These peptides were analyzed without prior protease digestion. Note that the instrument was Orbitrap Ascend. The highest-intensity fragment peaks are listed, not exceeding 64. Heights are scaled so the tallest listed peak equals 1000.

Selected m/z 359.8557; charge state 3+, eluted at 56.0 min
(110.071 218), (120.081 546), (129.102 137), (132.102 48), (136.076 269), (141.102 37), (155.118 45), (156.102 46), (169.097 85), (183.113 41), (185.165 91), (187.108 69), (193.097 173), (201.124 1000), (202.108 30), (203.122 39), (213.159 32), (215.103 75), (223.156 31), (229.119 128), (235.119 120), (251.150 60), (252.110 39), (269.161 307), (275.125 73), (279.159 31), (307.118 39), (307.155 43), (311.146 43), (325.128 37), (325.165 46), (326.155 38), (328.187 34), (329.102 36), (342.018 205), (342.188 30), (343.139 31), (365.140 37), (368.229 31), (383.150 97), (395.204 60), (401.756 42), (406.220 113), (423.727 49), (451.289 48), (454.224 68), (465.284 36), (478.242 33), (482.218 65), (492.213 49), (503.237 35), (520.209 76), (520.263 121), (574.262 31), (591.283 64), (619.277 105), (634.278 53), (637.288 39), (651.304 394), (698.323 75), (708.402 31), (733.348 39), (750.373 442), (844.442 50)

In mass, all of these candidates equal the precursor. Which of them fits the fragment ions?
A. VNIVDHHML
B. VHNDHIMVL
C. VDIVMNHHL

C, that is, VDIVMNHHL. Series b and y, matched ions: 1 for A, 1 for B and 9 for C.

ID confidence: 99%
Fragment ions:
y6 750.373
y5 651.304
y2 269.161
H immonium 110.071
y4 520.263
y3 406.220
internal MNH 383.150
internal MNHH 520.209
b2 215.103
a2 187.108
internal VMNH 482.218
y2-H2O 251.150
y5-NH3 634.278
y1 132.102
y6-NH3 733.348
y5²⁺ 326.155
y4-NH3 503.237
b3 328.187